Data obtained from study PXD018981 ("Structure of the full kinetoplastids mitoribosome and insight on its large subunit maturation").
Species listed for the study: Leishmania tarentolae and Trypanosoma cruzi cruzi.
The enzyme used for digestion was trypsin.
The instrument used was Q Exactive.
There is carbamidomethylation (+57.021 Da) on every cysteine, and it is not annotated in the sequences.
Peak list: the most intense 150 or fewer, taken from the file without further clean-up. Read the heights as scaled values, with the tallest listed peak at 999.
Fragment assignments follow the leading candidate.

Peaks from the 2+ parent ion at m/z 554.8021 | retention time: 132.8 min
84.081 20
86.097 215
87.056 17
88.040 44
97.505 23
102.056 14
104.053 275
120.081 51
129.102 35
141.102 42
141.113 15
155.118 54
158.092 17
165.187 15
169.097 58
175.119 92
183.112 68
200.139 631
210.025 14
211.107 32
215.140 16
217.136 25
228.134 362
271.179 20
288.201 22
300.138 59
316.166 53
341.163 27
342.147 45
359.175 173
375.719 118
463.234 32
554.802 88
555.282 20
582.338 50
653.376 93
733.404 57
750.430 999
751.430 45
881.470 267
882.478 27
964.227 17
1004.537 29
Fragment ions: 175.119 y1 | 288.201 y2 | 582.338 y4 | 653.376 y5 | 750.430 y6 | 375.719 y6 2+ | 881.470 y7 | 228.134 b2 | 359.175 b3 | 158.092 y1-NH3 | 271.179 y2-NH3 | 733.404 y6-NH3 | 211.107 b2-NH3 | 341.163 b3-H2O | 342.147 b3-NH3 | 87.056 a1 | 200.139 a2 | 554.802 parent 2+ | 141.102 int(PA-CO) | 169.097 int(PA) | 300.138 int(MPA) | 316.166 int(PAF) | 463.234 int(PAFF) | 86.097 immonium L/I | 104.053 immonium M | 120.081 immonium F | 751.430 y6 13C | 882.478 y7 13C
Ranked matches: {"NLMPAFFLR": 0.99}
Monoisotopic mass: 1107.5899 Da | Precursor mass error: -0.2 ppm | Explained intensity: 91% | Bond coverage: 6 of 8 | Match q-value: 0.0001 | Stretches of unproven order: N1-L2